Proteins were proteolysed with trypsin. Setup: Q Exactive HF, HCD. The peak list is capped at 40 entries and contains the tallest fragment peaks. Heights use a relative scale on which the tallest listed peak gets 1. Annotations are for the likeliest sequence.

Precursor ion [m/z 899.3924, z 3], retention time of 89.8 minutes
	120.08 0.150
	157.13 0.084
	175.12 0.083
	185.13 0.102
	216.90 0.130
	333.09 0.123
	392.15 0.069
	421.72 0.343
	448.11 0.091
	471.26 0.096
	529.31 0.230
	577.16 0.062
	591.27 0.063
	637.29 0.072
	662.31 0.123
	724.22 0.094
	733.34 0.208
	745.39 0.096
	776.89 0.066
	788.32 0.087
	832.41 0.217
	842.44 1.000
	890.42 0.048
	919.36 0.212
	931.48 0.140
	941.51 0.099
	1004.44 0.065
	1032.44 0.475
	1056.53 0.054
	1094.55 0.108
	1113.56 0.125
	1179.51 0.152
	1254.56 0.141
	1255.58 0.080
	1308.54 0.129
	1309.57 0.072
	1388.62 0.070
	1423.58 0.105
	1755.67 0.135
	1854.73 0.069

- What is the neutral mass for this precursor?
  Evaluating 3 × (m/z − 1.00728) gives 2695.155 Da.

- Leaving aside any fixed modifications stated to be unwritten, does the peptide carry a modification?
  Yes, this peptide carries carbamidomethylation on C13.

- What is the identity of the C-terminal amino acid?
  R (arginine).

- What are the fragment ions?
  y1 175.12
y4 529.31
y6 745.39
y7 842.44
y7++ 421.72
y8 941.51
y8++ 471.26
y9 1056.53
y10 1113.56
y11++ 637.29
y12 1388.62
b7 788.32
b8 919.36
b9 1032.44
b10 1179.51
b12 1423.58
b15 1755.67
b16 1854.73
y11-H2O 1255.58
a9 1004.44
int DC[+57.0215]G 333.09
int FED 392.15
int DC[+57.0215]GD 448.11
imm(F) 120.08

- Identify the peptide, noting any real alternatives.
  DSAQRDDMIFEDC[+57.0215]GDVPSEPKER
Probability correct: 99%
Lower-ranked matches: n/a

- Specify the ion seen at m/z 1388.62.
  At m/z 1388.62: y12, corresponding to the last 12 residues (DCGDVPSEPKER), charge 1+.